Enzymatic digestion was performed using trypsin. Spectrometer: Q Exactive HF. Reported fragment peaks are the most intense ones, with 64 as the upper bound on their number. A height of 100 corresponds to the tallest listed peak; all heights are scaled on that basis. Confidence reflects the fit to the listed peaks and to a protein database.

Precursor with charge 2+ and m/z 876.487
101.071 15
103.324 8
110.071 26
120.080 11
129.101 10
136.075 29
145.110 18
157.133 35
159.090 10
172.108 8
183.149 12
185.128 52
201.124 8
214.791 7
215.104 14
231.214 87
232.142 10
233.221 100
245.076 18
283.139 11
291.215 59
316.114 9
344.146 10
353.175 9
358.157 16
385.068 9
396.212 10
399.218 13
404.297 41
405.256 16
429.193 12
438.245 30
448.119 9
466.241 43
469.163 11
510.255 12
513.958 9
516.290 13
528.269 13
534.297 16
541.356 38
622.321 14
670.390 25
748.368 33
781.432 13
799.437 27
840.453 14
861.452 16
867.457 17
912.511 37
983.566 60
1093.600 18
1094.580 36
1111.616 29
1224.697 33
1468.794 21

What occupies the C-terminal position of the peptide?
Residue: lysine (K).

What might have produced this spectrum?
ALVDELQALEEHLK[iTRAQ4plex]
Confidence: confident, 99%
Close rivals: -

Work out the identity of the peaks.
101.071 = immonium Q; 110.071 = immonium H; 145.110 = whole tag; 157.133 = a2; 185.128 = b2; 245.076 = DE internal; 291.215 = y1; 344.146 = VDE internal; 358.157 = DEL internal; 399.218 = b4; 404.297 = y2; 510.255 = b5-H2O; 528.269 = b5; 541.356 = y3; 670.390 = y4; 781.432 = y5-H2O; 799.437 = y5; 840.453 = b8; 912.511 = y6; 983.566 = y7; 1093.600 = y8-H2O; 1094.580 = y8-NH3; 1111.616 = y8; 1224.697 = y9; 1468.794 = y11

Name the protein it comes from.
Dehydroascorbate reductase (TRITD_1Av1G011410, A0A9R0Q1J9, Triticum turgidum), residues 221 to 234 (other genes whose proteins hold it: 5).

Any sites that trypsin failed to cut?
It has none.